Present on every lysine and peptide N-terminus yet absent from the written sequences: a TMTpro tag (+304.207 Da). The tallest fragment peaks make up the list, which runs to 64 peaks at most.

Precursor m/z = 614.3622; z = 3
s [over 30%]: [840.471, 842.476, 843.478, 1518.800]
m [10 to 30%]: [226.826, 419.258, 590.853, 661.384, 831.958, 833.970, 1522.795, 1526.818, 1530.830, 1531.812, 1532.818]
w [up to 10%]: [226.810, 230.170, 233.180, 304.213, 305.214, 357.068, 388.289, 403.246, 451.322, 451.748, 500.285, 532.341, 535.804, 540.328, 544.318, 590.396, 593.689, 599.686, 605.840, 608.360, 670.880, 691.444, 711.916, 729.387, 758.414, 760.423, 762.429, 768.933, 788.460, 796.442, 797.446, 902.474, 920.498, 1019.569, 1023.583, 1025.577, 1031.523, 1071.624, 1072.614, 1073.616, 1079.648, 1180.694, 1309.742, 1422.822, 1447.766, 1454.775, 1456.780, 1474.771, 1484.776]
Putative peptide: NLETGTVNTKR
Confidence in the match: very strong
PTMs: only the fixed ones
Elemental formula: C66[13C]14H139N19[15N]4O25
Calculated mass: 1840.0664 Da
Share of listed intensity explained: 19%
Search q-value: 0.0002
Organism: Bdellovibrio bacteriovorus
Observed mass: 1840.065 Da
Assignments:
* 661.384 = b3+
* 419.258 = b1+
* 590.853 = y8++
* 1180.694 = y8+
* 1309.742 = y9+
* 532.341 = b2+
* 762.429 = b4+
* 920.498 = b6+
* 1422.822 = y10+
* 711.916 = y10++
* 1079.648 = y7+
* 608.360 = precursor-H2O+++
* 305.214 = cleaved tag
* 1019.569 = b7+
* 540.328 = y7++
* 691.444 = y3-NH3+
* 403.246 = y4-NH3++
* 304.213 = y2++
* 590.396 = y2-NH3+

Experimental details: The sample was sourced from Bdellovibrio bacteriovorus HD100. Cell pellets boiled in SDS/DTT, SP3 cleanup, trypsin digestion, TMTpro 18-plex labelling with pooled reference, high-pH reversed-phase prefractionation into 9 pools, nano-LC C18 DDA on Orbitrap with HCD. Conditions of this sample: strain: HD100 and K-12 MG1655; material: cell pellet; genotype: wild type; medium: Ca/HEPES buffer. Enzyme used for proteolysis: trypsin. Spectrometer: Orbitrap Fusion Lumos.